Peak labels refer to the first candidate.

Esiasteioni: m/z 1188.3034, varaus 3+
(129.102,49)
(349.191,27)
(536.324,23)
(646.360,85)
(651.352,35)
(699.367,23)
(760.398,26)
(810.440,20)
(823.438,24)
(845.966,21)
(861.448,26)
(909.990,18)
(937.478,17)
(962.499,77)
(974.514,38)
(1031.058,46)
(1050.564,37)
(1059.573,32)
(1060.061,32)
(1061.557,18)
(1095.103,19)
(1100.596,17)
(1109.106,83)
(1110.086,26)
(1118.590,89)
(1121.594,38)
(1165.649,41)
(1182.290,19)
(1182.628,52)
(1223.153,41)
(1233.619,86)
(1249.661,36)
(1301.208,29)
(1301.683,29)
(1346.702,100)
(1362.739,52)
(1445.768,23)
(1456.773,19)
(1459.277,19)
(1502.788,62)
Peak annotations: {"129.102": "y1-H2O", "349.191": "y3", "536.324": "b4", "646.360": "y6", "651.352": "b5", "760.398": "y7", "810.440": "b14^2", "823.438": "b7", "845.966": "b15^2", "861.448": "y8", "909.990": "b16^2", "937.478": "b8", "962.499": "y9", "974.514": "b17^2", "1031.058": "b18^2", "1050.564": "b9", "1059.573": "b19^2", "1061.557": "y10", "1109.106": "b20^2", "1118.590": "y11", "1121.594": "b10", "1165.649": "b21^2", "1182.290": "precursor-H2O^3", "1182.628": "precursor-NH3^3", "1223.153": "b22^2", "1233.619": "y12", "1249.661": "b11", "1301.208": "b24^2", "1346.702": "y13", "1362.739": "b12", "1445.768": "y14", "1456.773": "y28^2", "1459.277": "b27^2", "1502.788": "y15"}
Ranked matches: {"KFFIDTANLAQIKEAQELGVLDGVTTNPSLMAK": 0.99}
Modified residues: none
Molecular formula: C159H260N40O50S
Precursor error: +3.7 ppm
Bond coverage: 23 of 32
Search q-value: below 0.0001

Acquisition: Organisms in this study: Cellulophaga lytica and Pseudosulfitobacter pseudonitzschiae. The sample: material: cells from agar colonies; medium: RMAR agar (1.2% agar). Proteins were subjected to digestion with trypsin. The instrument in this experiment was Orbitrap Exploris 480; ions were fragmented by HCD.